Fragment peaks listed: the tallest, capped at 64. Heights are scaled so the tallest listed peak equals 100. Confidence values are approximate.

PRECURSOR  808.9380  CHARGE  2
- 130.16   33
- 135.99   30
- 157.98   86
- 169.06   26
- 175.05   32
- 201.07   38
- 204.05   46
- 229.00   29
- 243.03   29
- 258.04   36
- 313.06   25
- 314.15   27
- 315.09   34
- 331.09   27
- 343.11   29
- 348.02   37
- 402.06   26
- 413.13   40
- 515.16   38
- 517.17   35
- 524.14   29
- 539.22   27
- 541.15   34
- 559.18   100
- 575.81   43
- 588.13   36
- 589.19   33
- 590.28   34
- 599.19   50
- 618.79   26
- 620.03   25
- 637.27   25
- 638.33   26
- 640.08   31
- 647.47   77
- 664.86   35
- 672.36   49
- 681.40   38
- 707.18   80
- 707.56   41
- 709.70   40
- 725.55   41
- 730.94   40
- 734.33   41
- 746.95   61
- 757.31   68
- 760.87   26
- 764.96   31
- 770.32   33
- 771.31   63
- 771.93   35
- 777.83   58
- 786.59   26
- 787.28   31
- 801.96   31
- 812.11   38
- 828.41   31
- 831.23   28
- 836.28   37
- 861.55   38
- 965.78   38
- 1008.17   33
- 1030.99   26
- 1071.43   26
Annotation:
m/z 201.07: b2
m/z 204.05: y2
m/z 331.09: b3-17
m/z 348.02: b3
m/z 559.18: y5
m/z 672.36: y6
m/z 771.31: y7
Proposed sequence: SLM[Oxidation]LQEQVINQIGK
Confidence: 0.99
Other contenders: none
Modified residues: oxidation on M3; Monoisotopic mass: 1615.8603 Da; Backbone bonds with an ion: 6 of 13; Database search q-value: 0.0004; From protein: Uncharacterized protein (Tery_1916, Q114A3); Protein positions: 199-212; Taxon: Trichodesmium erythraeum; Observed mass: 1615.861 Da

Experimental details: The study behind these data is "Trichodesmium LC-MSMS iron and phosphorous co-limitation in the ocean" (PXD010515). Origin (species): Trichodesmium erythraeum IMS101. Recorded for this sample: strain: IMS101. Proteins were subjected to digestion with trypsin. Instrument = Orbitrap Fusion. The fragment scans are low resolution (about ±0.5 m/z).